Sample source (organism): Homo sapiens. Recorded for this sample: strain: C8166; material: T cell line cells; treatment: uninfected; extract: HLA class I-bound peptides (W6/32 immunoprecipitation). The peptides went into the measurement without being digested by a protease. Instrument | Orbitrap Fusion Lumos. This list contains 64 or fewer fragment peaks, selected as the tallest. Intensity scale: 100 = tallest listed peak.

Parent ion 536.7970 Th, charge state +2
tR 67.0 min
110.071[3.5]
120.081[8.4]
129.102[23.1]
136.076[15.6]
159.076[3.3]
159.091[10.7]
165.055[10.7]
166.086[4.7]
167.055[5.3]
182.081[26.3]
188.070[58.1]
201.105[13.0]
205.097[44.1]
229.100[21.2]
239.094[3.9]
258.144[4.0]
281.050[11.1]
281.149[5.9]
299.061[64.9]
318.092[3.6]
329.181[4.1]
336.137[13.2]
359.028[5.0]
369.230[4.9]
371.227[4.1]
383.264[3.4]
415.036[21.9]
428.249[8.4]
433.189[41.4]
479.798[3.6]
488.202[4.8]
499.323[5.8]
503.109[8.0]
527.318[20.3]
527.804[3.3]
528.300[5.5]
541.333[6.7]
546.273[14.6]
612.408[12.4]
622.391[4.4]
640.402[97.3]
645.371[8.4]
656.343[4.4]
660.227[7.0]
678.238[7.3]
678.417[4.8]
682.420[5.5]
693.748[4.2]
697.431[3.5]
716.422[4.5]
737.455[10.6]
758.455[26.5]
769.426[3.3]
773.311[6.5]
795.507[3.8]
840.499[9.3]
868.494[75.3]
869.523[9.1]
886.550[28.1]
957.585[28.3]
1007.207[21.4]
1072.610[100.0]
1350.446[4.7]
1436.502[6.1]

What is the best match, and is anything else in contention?
KEAVVLPMW (high, 99%)

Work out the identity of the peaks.
mz,ion
205.10,y1
336.14,y2
433.19,y3
546.27,y4
258.14,b2
329.18,b3
428.25,b4
527.32,b5
640.40,b6
737.46,b7
369.23,b7^2+
868.49,b8
622.39,b6-H2O
499.32,a5
612.41,a6
840.50,a8
383.26,internal AVVL
159.09,W immonium

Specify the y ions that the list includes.
y1, y2, y3 and y4.

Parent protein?
Katanin p60 ATPase-containing subunit A1 (KATNA1, O75449), residues 222 to 230.

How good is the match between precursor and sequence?
Calculated m/z 536.7966 implies an error of +0.7 ppm.

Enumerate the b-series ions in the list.
b2, b3, b4, b5, b6, b7 and b8.